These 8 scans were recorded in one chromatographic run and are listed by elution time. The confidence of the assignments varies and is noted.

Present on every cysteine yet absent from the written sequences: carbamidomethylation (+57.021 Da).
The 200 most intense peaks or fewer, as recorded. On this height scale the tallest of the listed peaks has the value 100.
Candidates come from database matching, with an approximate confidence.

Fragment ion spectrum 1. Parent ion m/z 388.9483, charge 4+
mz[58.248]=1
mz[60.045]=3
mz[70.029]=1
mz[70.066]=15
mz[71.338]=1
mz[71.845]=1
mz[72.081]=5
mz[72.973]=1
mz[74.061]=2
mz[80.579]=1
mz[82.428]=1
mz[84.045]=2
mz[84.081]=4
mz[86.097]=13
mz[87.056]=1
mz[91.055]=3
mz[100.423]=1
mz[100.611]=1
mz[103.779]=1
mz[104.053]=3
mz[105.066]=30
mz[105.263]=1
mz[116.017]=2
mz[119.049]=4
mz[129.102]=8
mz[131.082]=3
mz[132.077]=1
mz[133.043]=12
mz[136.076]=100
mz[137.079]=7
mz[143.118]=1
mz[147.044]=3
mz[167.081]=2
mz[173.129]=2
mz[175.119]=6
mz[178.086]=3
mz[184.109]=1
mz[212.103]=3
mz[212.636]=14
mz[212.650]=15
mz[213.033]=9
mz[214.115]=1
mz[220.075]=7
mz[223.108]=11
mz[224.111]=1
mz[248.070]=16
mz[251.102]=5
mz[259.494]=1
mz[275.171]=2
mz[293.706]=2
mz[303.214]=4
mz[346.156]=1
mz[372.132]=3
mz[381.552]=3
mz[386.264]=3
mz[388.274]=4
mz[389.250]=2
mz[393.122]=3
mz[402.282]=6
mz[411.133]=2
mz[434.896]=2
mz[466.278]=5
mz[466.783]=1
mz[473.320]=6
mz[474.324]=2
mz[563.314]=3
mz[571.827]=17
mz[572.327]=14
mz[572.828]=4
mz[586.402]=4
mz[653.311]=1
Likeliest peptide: YSCPNCGKIAVKR
Confidence: firm
Bond coverage: 9 of 12; From protein: Large subunit ribosomal protein L37a (CNAG_04011, J9VJC5); Protein positions: 37-49
Peak assignments:
60.045  S immonium
70.066  P immonium
72.081  V immonium
84.081  K-NH3 immonium
86.097  L/I immonium
87.056  N immonium
133.043  C(cam) immonium
136.076  Y immonium
137.079  Y immonium+i
175.119  y1
184.109  PN-CO internal
212.103  PN internal
220.075  SC-CO internal
223.108  a2
224.111  a2+i
248.070  SC internal
251.102  b2
293.706  y5^2
303.214  y2
346.156  CGK internal
372.132  CPN internal
381.552  y10^3
386.264  y7^2
393.122  b3-H2O
402.282  y3
411.133  b3
434.896  y11^3
466.278  y8^2
466.783  y8^2+i
473.320  y4
474.324  y4+i
563.314  y10-NH3^2
571.827  y10^2
572.327  y10^2+i
572.828  y10^2+2i
586.402  y5

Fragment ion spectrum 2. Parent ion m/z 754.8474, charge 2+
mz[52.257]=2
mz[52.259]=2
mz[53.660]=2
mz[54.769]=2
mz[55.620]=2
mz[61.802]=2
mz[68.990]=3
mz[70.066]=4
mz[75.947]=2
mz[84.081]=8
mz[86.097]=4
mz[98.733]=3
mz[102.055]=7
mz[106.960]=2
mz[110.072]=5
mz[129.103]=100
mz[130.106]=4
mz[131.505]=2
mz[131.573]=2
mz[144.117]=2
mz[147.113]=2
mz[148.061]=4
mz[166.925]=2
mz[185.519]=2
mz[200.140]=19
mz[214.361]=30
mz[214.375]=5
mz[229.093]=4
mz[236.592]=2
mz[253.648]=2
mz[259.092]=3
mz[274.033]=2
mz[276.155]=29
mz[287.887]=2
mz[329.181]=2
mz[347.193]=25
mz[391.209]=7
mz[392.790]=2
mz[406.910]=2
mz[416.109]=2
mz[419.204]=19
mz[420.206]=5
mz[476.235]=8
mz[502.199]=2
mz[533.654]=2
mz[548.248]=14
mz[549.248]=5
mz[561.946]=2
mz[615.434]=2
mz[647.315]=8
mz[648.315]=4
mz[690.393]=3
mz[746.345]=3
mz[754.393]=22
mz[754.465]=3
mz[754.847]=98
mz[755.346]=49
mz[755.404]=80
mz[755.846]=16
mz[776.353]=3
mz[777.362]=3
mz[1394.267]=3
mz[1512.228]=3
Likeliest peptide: [Gln->pyro-Glu]-QGIHEVEQEEAKE
Confidence: firm
Bond coverage: 8 of 12; From protein: Ribosomal protein L19 (CNAG_04448, J9VSC8); Protein positions: 182-194
Peak assignments:
84.081  K-NH3 immonium
86.097  L/I immonium
102.055  E immonium
110.072  H immonium
148.061  y1
276.155  y2
329.181  y3-H2O
347.193  y3
391.209  a4
419.204  b4
420.206  b4+i
476.235  y4
548.248  b5
549.248  b5+i
647.315  b6
648.315  b6+i
754.847  parent^2
755.346  parent^2+i
755.846  parent^2+2i
776.353  b7
777.362  b7+i

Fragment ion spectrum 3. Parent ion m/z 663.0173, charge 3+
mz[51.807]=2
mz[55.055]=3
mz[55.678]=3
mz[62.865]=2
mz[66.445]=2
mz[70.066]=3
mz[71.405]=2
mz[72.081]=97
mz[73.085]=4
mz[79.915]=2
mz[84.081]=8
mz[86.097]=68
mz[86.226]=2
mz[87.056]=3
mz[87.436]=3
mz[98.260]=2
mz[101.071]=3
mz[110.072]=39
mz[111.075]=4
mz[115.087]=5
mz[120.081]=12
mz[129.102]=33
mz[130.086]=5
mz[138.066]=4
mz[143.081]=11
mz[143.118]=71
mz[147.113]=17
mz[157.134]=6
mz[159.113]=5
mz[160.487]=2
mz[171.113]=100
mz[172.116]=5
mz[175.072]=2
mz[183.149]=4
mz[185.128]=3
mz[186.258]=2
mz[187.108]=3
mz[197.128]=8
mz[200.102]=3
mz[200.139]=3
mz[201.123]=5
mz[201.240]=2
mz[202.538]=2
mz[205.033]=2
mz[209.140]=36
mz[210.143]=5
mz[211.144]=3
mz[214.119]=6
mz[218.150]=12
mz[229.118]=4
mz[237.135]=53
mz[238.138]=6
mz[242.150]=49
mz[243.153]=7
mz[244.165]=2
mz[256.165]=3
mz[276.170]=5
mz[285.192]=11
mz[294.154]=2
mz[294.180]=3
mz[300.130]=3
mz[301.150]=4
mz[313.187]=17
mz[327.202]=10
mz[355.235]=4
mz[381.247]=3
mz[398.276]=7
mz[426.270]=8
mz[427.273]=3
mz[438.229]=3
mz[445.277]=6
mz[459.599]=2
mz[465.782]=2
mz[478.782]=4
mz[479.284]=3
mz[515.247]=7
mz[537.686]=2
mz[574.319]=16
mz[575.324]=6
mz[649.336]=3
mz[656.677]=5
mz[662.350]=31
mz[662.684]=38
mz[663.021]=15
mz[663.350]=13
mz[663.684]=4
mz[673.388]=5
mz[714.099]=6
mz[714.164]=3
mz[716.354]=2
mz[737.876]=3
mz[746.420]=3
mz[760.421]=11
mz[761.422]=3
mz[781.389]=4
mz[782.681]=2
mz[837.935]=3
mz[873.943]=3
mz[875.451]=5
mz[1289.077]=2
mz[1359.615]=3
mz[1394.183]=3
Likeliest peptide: VAAALSDKGADLDSVENIAK
Confidence: firm
Bond coverage: 12 of 19; From protein: Dihydroxyacetone kinase (CNAG_02799, J9VIA1); Protein positions: 164-183
Peak assignments:
72.081  V immonium
73.085  V immonium+i
84.081  K-NH3 immonium
86.097  L/I immonium
87.056  N immonium
115.087  AA-CO internal
129.102  y1-H2O
130.086  y1-NH3
143.081  AA internal
143.118  a2
147.113  y1
157.134  AL-CO internal
159.113  SV-CO internal
171.113  b2
172.116  b2+i
185.128  AL internal
187.108  SV internal
200.139  y2-H2O
201.123  y2-NH3
214.119  AAA internal
218.150  y2
229.118  DL internal
242.150  b3
243.153  b3+i
256.165  AAL internal
285.192  a4
301.150  DKG internal
313.187  b4
327.202  AAAL internal
398.276  a5
426.270  b5
427.273  b5+i
438.229  y8^2
445.277  y4
574.319  y5
575.324  y5+i
663.021  parent^3
663.350  parent^3+i
663.684  parent^3+2i
673.388  y6
737.876  y14^2
760.421  y7
761.422  y7+i
781.389  y15^2
837.935  y16^2
875.451  y8

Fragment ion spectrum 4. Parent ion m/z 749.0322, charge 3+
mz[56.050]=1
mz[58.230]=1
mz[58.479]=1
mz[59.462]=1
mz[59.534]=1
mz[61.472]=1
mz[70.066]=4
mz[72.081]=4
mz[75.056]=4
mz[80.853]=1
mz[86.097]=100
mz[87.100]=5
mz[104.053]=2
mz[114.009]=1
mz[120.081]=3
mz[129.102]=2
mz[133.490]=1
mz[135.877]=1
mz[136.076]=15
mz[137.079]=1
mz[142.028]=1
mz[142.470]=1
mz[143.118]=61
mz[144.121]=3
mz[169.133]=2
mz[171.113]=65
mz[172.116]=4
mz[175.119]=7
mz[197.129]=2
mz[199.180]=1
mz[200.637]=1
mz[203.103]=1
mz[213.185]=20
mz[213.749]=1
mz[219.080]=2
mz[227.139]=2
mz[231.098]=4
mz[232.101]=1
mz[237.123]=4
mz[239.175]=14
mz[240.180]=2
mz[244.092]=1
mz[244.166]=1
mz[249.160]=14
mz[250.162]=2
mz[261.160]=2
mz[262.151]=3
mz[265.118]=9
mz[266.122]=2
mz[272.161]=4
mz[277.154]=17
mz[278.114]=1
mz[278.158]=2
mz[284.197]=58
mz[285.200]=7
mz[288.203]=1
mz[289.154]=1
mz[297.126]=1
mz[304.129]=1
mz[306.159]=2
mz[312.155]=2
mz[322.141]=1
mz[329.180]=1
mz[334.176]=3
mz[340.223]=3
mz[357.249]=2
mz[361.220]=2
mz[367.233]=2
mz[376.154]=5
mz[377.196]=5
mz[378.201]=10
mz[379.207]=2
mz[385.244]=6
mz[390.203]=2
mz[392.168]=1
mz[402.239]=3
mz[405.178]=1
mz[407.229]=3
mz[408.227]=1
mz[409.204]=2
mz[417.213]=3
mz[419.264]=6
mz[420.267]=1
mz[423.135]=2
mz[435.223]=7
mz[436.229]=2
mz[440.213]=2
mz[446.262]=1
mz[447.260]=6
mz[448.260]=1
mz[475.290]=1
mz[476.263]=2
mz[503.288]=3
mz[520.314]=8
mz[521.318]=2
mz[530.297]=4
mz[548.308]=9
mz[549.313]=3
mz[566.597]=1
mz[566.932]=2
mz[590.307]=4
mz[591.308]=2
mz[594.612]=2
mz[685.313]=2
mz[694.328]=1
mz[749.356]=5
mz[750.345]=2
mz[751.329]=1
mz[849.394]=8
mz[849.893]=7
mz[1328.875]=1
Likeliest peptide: GILYTPVDQSGHNSWNVAMR
Confidence: firm
Bond coverage: 10 of 19; From protein: Isocitrate dehydrogenase [NAD] subunit 1, mitochondrial (CNAG_07851, J9VXW3); Protein positions: 108-127
Peak assignments:
70.066  P immonium
72.081  V immonium
86.097  L/I immonium
87.100  L/I immonium+i
104.053  M immonium
136.076  Y immonium
137.079  Y immonium+i
143.118  a2
144.121  a2+i
169.133  PV-CO internal
171.113  b2
172.116  b2+i
175.119  y1
197.129  PV internal
237.123  YT-CO internal
244.092  DQ internal
249.160  LY-CO internal
250.162  LY-CO internal+i
265.118  YT internal
266.122  YT internal+i
277.154  LY internal
278.158  LY internal+i
284.197  b3
285.200  b3+i
306.159  y2
312.155  PVD internal
377.196  y3
378.201  LYT internal
379.207  LYT internal+i
419.264  a4
420.267  a4+i
440.213  PVDQ internal
447.260  b4
448.260  b4+i
476.263  y4
520.314  a5
521.318  a5+i
530.297  b5-H2O
548.308  b5
549.313  b5+i
590.307  y5
591.308  y5+i
685.313  y12-NH3^2
751.329  y13^2
849.394  y15^2
849.893  y15^2+i

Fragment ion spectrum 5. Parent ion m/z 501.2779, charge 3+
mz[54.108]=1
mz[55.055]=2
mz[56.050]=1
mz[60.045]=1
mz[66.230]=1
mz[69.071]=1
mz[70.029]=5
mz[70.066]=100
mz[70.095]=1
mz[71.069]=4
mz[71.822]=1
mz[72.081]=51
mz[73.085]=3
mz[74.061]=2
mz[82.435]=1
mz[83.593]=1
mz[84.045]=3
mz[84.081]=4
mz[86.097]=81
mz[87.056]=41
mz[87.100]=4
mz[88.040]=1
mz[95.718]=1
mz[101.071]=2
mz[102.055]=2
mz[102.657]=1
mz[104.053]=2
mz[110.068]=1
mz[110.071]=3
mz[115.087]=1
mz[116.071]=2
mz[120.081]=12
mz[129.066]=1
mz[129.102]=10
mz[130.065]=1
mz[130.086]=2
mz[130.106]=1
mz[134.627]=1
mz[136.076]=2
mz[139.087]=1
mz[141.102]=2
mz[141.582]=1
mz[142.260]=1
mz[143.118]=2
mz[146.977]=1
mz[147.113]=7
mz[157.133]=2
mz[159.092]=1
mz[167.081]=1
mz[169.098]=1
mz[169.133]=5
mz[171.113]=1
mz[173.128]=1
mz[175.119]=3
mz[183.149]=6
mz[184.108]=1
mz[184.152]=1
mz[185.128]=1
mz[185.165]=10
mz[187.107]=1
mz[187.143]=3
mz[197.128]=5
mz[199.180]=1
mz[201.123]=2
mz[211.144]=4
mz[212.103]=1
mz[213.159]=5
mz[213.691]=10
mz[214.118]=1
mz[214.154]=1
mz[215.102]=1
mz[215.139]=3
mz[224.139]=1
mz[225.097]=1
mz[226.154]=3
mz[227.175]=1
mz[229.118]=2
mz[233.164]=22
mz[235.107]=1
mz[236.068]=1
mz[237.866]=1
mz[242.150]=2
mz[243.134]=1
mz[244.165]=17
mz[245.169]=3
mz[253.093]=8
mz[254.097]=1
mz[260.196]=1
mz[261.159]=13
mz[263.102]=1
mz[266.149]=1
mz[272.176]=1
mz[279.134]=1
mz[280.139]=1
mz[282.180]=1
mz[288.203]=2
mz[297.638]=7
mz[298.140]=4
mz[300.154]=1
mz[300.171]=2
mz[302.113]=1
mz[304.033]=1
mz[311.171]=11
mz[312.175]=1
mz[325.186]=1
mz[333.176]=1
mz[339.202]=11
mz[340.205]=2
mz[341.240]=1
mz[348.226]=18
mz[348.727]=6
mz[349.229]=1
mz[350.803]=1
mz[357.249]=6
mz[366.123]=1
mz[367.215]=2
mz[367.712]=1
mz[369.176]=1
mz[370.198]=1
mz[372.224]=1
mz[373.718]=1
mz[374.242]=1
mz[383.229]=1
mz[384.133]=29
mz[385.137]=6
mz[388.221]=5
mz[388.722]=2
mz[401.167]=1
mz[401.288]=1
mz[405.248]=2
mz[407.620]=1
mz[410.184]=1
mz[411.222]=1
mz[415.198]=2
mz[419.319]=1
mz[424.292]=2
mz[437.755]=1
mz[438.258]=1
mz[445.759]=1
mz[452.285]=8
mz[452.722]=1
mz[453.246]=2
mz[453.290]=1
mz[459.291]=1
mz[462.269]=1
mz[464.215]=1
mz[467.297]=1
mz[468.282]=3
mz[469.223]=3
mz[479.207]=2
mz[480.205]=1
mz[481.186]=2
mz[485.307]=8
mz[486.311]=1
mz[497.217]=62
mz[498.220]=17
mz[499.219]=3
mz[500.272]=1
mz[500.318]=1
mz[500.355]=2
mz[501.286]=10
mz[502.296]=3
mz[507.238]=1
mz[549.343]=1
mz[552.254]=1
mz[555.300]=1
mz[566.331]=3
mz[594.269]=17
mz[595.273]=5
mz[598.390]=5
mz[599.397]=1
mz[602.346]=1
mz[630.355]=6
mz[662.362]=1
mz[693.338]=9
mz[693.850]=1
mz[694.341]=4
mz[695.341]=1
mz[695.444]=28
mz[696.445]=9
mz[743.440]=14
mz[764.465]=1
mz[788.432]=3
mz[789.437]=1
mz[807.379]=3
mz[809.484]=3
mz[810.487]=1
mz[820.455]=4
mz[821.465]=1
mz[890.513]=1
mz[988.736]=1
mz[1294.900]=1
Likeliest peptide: DHMIPVNPLQLPK
Confidence: firm
Bond coverage: 11 of 12; From protein: SnoaL-like domain-containing protein (CNAG_06302, J9W0Q8); Protein positions: 160-172
Peak assignments:
70.066  P immonium
71.069  P immonium+i
72.081  V immonium
73.085  V immonium+i
74.061  y1^2
84.045  Q-NH3 immonium
84.081  K-NH3 immonium
86.097  L/I immonium
87.056  N immonium
87.100  L/I immonium+i
88.040  a1
101.071  Q immonium
104.053  M immonium
110.071  H immonium
129.102  y1-H2O
130.086  y1-NH3
130.106  y1-H2O+i
147.113  y1
169.133  PV-CO internal
183.149  IP-CO internal
184.108  NP-CO internal
184.152  IP-CO internal+i
197.128  PV internal
211.144  IP internal
212.103  NP internal
214.118  VN internal
214.154  LQ-CO internal
225.097  a2
226.154  y2-H2O
242.150  LQ internal
244.165  y2
245.169  y2+i
253.093  b2
254.097  b2+i
297.638  b5^2
298.140  b5^2+i
311.171  PVN internal
312.175  PVN internal+i
325.186  NPL internal
339.202  PLQ internal
340.205  PLQ internal+i
348.226  y6^2
348.727  y6^2+i
349.229  y6^2+2i
357.249  y3
366.123  b3-H2O
384.133  b3
385.137  b3+i
405.248  y7^2
452.285  PLQL internal
452.722  b8^2
453.246  NPLQ internal
453.290  PLQL internal+i
467.297  y4-H2O
468.282  y4-NH3
469.223  a4
479.207  b4-H2O
485.307  y4
486.311  y4+i
497.217  b4
498.220  b4+i
499.219  b4+2i
594.269  b5
595.273  b5+i
598.390  y5
599.397  y5+i
693.338  b6
694.341  b6+i
695.341  b6+2i
695.444  y6
696.445  y6+i
807.379  b7
809.484  y7
810.487  y7+i

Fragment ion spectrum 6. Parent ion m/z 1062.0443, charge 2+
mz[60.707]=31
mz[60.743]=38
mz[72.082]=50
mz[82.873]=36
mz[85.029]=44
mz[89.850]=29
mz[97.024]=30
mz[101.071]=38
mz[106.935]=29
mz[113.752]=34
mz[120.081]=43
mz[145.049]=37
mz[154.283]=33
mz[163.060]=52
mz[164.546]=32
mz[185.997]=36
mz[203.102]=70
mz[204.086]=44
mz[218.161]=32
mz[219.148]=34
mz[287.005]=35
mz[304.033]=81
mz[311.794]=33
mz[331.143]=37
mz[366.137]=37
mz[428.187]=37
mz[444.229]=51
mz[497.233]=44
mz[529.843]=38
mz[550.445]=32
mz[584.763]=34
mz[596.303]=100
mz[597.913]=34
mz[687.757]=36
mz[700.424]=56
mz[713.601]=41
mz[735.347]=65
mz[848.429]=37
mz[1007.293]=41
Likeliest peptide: MAQLYAGIPYTTPINTVNR
Confidence: tentative
Peak assignments:
72.082  V immonium
101.071  Q immonium
331.143  b3
444.229  b4
735.347  b7
848.429  b8

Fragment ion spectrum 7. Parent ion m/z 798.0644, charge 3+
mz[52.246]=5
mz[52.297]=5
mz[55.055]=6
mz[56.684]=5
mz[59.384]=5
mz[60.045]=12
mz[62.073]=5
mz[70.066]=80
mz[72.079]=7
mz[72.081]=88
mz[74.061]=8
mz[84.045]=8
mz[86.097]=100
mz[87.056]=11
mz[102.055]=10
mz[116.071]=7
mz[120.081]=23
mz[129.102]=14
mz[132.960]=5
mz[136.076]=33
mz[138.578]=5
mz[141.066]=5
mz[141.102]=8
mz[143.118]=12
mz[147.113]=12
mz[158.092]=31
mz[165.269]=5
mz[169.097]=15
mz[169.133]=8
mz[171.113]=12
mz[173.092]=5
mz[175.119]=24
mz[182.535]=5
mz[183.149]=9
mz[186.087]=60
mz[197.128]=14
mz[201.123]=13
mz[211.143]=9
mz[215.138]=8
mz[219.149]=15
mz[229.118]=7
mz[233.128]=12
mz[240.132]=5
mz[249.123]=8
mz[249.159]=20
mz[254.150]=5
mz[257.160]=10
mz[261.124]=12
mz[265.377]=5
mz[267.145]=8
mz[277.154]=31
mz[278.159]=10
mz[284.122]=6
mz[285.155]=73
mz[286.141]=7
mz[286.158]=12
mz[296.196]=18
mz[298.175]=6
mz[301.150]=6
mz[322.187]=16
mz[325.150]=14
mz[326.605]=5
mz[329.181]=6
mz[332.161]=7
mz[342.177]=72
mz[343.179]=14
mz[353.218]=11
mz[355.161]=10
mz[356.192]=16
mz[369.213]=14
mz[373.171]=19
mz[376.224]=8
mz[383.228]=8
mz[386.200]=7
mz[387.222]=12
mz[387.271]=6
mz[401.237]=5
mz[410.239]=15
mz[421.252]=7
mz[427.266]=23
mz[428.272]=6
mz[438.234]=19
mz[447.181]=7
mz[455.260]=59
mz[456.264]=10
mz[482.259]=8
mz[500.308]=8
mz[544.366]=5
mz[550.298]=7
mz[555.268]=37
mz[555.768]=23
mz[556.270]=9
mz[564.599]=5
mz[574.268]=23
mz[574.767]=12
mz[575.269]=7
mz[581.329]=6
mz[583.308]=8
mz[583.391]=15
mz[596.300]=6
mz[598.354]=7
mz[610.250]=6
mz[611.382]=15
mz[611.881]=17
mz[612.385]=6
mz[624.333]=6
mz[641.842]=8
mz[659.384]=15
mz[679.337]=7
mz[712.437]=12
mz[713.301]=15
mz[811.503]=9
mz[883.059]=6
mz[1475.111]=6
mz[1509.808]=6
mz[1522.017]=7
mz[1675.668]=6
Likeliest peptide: NAVGIPVVSSSGAGSPADFEEVFR
Confidence: good
Bond coverage: 10 of 23; From protein: Imidazole glycerol phosphate synthase hisHF (CNAG_00743, J9VFK1); Protein positions: 554-577
Peak assignments:
60.045  S immonium
70.066  P immonium
72.081  V immonium
84.045  E-H2O immonium
86.097  L/I immonium
87.056  a1
102.055  E immonium
120.081  F immonium
141.102  PA-CO internal
143.118  AV-CO internal
158.092  a2
169.097  PA internal
169.133  PV-CO internal
171.113  AV internal
175.119  y1
183.149  IP-CO internal
186.087  b2
197.128  PV internal
201.123  EV-CO internal
211.143  IP internal
229.118  EV internal
257.160  a3
267.145  b3-H2O
284.122  PAD internal
285.155  b3
286.158  b3+i
296.196  PVV internal
322.187  y2
325.150  b4-NH3
342.177  b4
343.179  b4+i
383.228  PVVS internal
421.252  y3
427.266  a5
428.272  a5+i
438.234  b5-NH3
455.260  b5
456.264  b5+i
550.298  y4
555.268  y9^2
555.768  y9^2+i
556.270  y9^2+2i
679.337  y5

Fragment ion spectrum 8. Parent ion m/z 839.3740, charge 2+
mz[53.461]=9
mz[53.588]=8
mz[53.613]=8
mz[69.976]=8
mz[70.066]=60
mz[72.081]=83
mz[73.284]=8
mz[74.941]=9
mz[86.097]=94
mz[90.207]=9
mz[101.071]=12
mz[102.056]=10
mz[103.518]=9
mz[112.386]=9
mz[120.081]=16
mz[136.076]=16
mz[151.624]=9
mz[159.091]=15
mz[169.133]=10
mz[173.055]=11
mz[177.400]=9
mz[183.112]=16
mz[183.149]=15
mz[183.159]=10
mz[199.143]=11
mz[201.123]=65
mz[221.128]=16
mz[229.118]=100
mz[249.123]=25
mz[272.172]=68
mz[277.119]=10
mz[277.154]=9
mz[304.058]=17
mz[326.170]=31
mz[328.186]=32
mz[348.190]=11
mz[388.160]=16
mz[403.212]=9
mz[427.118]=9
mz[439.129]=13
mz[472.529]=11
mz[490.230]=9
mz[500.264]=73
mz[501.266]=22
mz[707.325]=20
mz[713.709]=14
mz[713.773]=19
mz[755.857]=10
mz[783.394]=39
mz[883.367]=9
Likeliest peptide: DIVECDYPWPMPR
Confidence: firm
Bond coverage: 6 of 12; From protein: Glucose-methanol-choline oxidoreductase (CNAG_05258, J9VS38); Protein positions: 486-498
Peak assignments:
70.066  P immonium
72.081  V immonium
86.097  L/I immonium
102.056  E immonium
136.076  Y immonium
159.091  W immonium
201.123  a2
229.118  b2
272.172  y2
328.186  b3
403.212  y3
439.129  CDY internal
500.264  y4
501.266  y4+i
783.394  y6

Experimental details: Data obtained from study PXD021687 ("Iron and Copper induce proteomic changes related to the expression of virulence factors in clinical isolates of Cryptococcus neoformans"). Source species: Cryptococcus neoformans VNI. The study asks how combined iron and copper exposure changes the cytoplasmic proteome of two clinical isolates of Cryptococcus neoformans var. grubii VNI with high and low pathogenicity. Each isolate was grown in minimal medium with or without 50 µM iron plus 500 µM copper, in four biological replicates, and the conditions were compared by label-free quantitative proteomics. Cells were broken by bead beating in lysis buffer and the cytoplasmic extract was cleaned on a concentrator gel. Proteins were reduced, alkylated and digested in-gel with trypsin. Label-free nanoLC-MS/MS was run on an EASY-nLC1000 with a Q Exactive HF. Sample conditions: strain: clinical isolate 2807 (VNI); material: cytoplasmic protein extract of yeast cells; medium: minimal medium. Enzyme used for proteolysis: trypsin. Source instrument: Q Exactive HF.